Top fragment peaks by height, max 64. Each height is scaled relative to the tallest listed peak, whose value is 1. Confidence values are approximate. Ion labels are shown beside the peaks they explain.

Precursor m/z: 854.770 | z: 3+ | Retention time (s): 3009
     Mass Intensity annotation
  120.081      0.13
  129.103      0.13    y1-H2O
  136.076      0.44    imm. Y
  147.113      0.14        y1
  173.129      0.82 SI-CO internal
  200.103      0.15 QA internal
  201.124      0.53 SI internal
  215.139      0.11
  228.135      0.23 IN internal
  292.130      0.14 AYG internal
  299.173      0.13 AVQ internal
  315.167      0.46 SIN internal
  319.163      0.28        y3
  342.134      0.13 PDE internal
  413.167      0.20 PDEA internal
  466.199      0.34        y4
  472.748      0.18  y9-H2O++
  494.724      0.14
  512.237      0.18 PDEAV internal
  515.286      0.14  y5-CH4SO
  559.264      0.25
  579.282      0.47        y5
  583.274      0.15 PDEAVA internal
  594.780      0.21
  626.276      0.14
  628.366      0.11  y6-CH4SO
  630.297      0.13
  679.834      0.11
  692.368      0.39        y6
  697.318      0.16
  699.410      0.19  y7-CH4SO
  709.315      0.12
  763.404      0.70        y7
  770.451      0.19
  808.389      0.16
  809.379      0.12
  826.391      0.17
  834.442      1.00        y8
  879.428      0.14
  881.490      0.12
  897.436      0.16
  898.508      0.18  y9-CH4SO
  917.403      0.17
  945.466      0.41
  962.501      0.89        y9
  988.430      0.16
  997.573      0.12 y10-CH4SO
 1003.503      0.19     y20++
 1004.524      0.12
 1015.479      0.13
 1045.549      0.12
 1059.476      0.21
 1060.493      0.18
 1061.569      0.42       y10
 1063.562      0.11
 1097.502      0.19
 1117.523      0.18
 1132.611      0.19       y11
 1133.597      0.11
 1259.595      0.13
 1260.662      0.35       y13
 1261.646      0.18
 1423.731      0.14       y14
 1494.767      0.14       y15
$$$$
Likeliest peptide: NKSINPDEAVAYGAAVQAAILM[Oxidation]GDK - confident
PTMs: oxidation on M22; Formula: C110H180N30O38S; Bond coverage: 14 of 24

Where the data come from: Taxonomy: Homo sapiens. The technique used to fragment the peptides was HCD.